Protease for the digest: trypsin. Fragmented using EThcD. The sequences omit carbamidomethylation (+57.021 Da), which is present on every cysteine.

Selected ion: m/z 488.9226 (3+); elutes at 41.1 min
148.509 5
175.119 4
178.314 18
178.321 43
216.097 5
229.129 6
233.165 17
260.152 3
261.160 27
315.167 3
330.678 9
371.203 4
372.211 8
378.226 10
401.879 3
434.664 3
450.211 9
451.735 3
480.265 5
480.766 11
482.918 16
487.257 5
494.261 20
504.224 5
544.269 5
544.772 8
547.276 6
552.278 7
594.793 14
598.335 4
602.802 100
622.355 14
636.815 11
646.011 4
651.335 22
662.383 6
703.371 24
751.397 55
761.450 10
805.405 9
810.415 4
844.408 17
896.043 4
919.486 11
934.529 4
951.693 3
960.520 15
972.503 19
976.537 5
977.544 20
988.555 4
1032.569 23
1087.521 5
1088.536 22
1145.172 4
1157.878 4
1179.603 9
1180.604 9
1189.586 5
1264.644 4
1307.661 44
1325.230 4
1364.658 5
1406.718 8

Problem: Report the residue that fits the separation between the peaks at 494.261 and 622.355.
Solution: Spacing 128.094 -> lysine (K), residue mass 128.095.

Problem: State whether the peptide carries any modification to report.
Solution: Yes, the peptide is modified: oxidation on M10.

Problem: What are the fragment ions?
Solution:
  175.12 y1
  450.21 y3
  330.68 y5 2+
  552.28 y9 2+
  602.80 y10 2+
  547.28 z4
  844.41 z7
  972.50 z8
  1087.52 z9
  544.27 z9 2+
  594.79 z10 2+
  651.34 z11 2+
  261.16 b2
  805.41 b7
  451.74 b8 2+
  494.26 c4
  622.36 c5
  751.40 c6
  919.49 c8
  1032.57 c9
  1179.60 c10
  1307.66 c11
  1088.54 z9+H
  1189.59 z10+H
  636.82 b11-H2O 2+
  378.23 c3-H
  233.17 a2
  482.92 precursor-H2O 3+
  1180.60 c10 13C

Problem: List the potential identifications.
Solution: FITDKEAPLM(+15.99)QR
Chance of being right: 99%

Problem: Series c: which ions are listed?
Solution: c4, c5, c6, c8, c9, c10 and c11.

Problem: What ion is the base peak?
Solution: m/z 602.802, ion y10 2+, the last 10 residues (TDKEAPLMQR), charge 2+.

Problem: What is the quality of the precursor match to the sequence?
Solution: Theoretical m/z = 488.9220, thus error = +1.2 ppm.